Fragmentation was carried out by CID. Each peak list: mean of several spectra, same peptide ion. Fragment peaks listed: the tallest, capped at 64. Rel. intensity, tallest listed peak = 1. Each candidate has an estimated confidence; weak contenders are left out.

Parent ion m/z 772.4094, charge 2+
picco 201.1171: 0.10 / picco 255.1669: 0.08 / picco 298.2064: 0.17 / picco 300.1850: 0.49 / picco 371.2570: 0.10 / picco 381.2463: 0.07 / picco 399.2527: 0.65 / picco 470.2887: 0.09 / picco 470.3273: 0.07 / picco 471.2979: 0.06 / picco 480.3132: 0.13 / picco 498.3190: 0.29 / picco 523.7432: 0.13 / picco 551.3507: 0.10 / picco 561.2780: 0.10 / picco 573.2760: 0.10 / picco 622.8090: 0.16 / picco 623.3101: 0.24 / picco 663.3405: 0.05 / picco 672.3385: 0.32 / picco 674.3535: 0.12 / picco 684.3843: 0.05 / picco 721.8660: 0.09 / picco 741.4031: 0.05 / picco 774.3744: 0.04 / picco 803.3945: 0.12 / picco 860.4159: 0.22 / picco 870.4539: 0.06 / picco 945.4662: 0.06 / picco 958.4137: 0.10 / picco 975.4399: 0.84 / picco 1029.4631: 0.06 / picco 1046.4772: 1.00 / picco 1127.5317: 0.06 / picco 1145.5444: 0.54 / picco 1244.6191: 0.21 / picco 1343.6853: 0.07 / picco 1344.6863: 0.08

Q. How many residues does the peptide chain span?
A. 14 residues.

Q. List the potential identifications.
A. TVVVVAN[+0.9840]GEIYNHK (0.99)

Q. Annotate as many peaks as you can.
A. 201.1171 is b2+, 298.2064 is int. VVV, 300.1850 is b3+, 371.2570 is a4+, 381.2463 is b4-H2O+, 399.2527 is b4+, 470.3273 is a5+, 480.3132 is b5-H2O+, 498.3190 is b5+, 523.7432 is y9++, 551.3507 is b6-H2O+, 561.2780 is y4+, 573.2760 is y10++, 622.8090 is y11++, 623.3101 is y11++ iso1, 663.3405 is y12-H2O++, 672.3385 is y12++, 674.3535 is y5+, 684.3843 is b7+, 721.8660 is y13++, 741.4031 is b8+, 803.3945 is y6+, 860.4159 is y7+, 870.4539 is b9+, 958.4137 is y8-NH3+, 975.4399 is y8+, 1029.4631 is y9-NH3+, 1046.4772 is y9+, 1127.5317 is y10-H2O+, 1145.5444 is y10+, 1244.6191 is y11+, 1343.6853 is y12+, 1344.6863 is y12+ iso1

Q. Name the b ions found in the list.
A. b2, b3, b4, b5, b7, b8 and b9.